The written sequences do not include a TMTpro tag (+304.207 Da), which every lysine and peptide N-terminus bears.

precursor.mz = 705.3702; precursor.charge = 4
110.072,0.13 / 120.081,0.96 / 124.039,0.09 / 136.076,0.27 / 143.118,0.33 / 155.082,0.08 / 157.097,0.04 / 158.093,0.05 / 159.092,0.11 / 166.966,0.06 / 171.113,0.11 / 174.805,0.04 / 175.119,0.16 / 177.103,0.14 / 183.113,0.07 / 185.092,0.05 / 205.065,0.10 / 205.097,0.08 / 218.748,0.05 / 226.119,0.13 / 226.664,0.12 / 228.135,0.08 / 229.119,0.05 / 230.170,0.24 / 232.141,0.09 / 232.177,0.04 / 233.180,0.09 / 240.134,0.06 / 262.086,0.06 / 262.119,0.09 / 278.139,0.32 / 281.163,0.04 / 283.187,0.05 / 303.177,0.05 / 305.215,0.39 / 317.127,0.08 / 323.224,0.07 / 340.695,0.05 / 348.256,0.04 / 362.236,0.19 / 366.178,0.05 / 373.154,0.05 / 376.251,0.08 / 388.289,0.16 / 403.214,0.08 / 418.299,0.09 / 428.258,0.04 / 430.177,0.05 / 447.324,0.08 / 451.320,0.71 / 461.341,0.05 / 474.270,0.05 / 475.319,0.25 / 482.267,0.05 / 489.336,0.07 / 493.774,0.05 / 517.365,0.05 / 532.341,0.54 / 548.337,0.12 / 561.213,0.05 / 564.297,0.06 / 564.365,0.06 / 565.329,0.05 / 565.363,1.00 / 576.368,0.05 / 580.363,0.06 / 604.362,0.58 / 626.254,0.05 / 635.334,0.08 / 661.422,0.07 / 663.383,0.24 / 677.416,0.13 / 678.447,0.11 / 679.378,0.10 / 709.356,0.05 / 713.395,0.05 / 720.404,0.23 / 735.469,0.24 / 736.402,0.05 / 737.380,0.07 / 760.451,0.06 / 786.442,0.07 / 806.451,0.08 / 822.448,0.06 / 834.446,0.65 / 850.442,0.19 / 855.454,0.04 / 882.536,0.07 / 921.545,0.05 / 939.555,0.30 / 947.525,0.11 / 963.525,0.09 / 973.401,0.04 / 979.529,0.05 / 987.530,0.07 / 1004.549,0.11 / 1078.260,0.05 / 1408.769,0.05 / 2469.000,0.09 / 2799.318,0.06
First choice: GIGMGNIGPAGM[Oxidation]GM[Oxidation]EGIGFGINK
Chance of being right: 99%
Calculated monoisotopic mass: 2817.4473 Da
Intensity explained: 58%
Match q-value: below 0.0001
Organism: Homo sapiens
Precursor neutral mass: 2817.452 Da
Residues the ladder does not order: P9-I17
Assigned peaks: 120.081: immonium F, 143.118: int. IG-CO, 155.082: int. GP, 171.113: int. IG, 177.103: int. GF-CO, 205.065: int. GM[Oxidation], 205.097: int. GF, 226.119: int. GPA, 228.135: int. NI, 262.086: int. GM[Oxidation]G, 262.119: int. GFG, 283.187: y2++, 305.215: tag ion, 362.236: b1, 373.154: int. PAGM[Oxidation], 430.177: int. PAGM[Oxidation]G, 447.324: a2, 451.320: y1, 475.319: b2, 532.341: b3, 548.337: y2-NH3, 565.363: y2, 661.422: y3-NH3, 663.383: b4, 678.447: y3, 720.404: b5, 735.469: y4, 806.451: a6, 834.446: b6, 882.536: y5, 939.555: y6, 947.525: b7, 987.530: b8-NH3, 1004.549: b8

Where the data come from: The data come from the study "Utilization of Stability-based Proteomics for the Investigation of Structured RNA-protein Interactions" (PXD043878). The analysed material came from Homo sapiens. Sample conditions: strain: LNCaP; material: nuclear lysate. Proteins were cut into peptides with trypsin. Precursors were fragmented using HCD; instrument: Orbitrap Exploris 480.